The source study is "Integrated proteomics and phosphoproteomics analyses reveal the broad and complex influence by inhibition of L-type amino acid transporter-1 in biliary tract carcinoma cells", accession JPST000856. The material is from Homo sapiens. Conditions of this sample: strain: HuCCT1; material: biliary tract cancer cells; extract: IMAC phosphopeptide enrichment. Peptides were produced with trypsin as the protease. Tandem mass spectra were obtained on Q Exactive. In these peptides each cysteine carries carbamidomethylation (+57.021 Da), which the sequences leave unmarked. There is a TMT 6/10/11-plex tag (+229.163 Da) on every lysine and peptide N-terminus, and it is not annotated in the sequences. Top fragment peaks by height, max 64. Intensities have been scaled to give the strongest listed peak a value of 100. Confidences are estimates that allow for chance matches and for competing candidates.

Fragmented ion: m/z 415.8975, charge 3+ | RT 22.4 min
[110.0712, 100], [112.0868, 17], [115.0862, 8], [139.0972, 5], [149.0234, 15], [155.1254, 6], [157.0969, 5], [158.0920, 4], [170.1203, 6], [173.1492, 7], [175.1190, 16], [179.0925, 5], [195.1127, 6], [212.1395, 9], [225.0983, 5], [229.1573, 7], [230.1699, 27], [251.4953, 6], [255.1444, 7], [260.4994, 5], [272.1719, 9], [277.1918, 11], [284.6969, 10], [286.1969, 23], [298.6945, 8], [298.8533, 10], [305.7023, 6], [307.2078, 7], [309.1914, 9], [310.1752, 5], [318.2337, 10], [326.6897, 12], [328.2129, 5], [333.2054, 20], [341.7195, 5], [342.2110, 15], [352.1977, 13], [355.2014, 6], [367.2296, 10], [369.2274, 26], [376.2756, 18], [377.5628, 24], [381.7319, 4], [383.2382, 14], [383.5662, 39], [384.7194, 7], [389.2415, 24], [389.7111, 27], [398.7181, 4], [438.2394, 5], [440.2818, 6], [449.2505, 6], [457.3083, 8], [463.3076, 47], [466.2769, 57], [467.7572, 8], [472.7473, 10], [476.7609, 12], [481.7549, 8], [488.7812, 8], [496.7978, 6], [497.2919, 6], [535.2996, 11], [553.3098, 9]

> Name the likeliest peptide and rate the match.
ARRS[Phospho]PPPR, secure

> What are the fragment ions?
mz,ion
112.0868,immonium R-NH3
158.0920,y(1)-NH3
175.1190,y(1)
229.1573,b(2)++
230.1699,tag ion
255.1444,y(2)-NH3
272.1719,y(2)
298.6945,b(3)-NH3++
307.2078,b(3)++
341.7195,b(4)-H3PO4++
352.1977,y(3)-NH3
369.2274,y(3)
383.2382,p-H3PO4+++
440.2818,b(2)-NH3
449.2505,y(4)-NH3
457.3083,b(2)
466.2769,y(4)
535.2996,y(5)-H3PO4

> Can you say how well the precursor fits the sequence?
The theoretical m/z is 415.8975, which gives an error of +0.1 ppm.

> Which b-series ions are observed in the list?
b2 and b3.